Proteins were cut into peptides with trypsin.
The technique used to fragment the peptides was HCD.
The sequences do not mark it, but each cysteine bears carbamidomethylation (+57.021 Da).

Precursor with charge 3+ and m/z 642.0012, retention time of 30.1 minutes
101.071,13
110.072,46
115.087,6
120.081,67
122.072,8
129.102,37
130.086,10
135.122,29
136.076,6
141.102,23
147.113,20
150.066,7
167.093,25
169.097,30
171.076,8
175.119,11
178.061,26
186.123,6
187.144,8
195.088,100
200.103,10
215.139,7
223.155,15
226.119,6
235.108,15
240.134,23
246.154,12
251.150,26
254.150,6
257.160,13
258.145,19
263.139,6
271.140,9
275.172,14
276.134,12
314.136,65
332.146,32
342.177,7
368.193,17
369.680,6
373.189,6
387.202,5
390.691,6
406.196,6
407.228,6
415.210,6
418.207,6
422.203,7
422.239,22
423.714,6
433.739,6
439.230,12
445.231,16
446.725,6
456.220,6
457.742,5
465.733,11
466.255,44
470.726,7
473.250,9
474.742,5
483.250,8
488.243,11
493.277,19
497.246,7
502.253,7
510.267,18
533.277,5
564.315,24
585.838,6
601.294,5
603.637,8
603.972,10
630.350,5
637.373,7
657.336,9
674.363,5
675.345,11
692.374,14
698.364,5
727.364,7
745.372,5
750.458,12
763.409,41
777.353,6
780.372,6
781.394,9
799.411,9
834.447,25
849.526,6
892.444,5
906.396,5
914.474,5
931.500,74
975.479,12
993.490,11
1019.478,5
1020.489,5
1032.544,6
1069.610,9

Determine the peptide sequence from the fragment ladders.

The precursor at m/z 642.0012, charge 3+, has a neutral mass of 1922.982 Da.

y ladder, starting at 19.018 for water plus a proton, read from the C-terminus:
y1 147.113: +128.095 = K
y2 275.172: +128.059 = Q
y3 422.239: +147.067 = F
y4 493.277: +71.038 = A
y5 564.315: +71.038 = A
y6 692.374: +128.059 = Q
y7 763.409: +71.035 = A
y8 834.447: +71.038 = A
y9 931.500: +97.053 = P
y10 1032.544: +101.044 = T
Gap from the last y ion to MH+: 891.45 = an unread stretch

With a proton (1.007) as the starting point, the b ladder from the N-terminus reads:
b2 195.088: +194.081 = a gap that fits G + H (order open)
b3 332.146: +137.058 = H
b4 445.231: +113.085 = L/I
b5 502.253: +57.022 = G
b6 630.350: +128.097 = K
b7 745.372: +115.022 = D
b8 892.444: +147.072 = F
b9 993.490: +101.046 = T

Partial sequence: <194.081>HLGKDFTPAAQAAFQK. L = Leu or Ile.

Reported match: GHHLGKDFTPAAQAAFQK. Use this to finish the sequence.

- GH: calculated 194.080, observed 194.081
Total: 1922.975 Da calculated, 1922.982 Da from the precursor.

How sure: 0.99
Assignments: immonium Q = 101.071; immonium H = 110.072; immonium F = 120.081; y_1-H2O = 129.102; y_1-NH3 = 130.086; int(PA-CO) = 141.102; y_1 = 147.113; a_2 = 167.093; int(PA) = 169.097; int(GK) = 186.123; b_2 = 195.088; int(AQ) = 200.103; int(HL-CO) = 223.155; int(PAA) = 240.134; int(HL) = 251.150; y_2-H2O = 257.160; y_2-NH3 = 258.145; int(AAQ) = 271.140; y_2 = 275.172; int(FQ) = 276.134; b_3-H2O = 314.136; b_3 = 332.146; int(AAQA) = 342.177; int(PAAQ) = 368.193; b_7^2+ = 373.189; int(QAAF) = 418.207; y_3 = 422.239; int(PAAQA) = 439.230; b_4 = 445.231; b_8^2+ = 446.725; y_9-NH3^2+ = 457.742; y_9^2+ = 466.255; b_9-H2O^2+ = 488.243; y_4 = 493.277; b_9^2+ = 497.246; b_5 = 502.253; int(PAAQAA) = 510.267; y_5 = 564.315; b_6 = 630.350; y_6-NH3 = 675.345; y_6 = 692.374; b_7-H2O = 727.364; b_7 = 745.372; y_7 = 763.409; y_8 = 834.447; b_8 = 892.444; y_9-NH3 = 914.474; y_9 = 931.500; b_9-H2O = 975.479; b_9 = 993.490; y_10 = 1032.544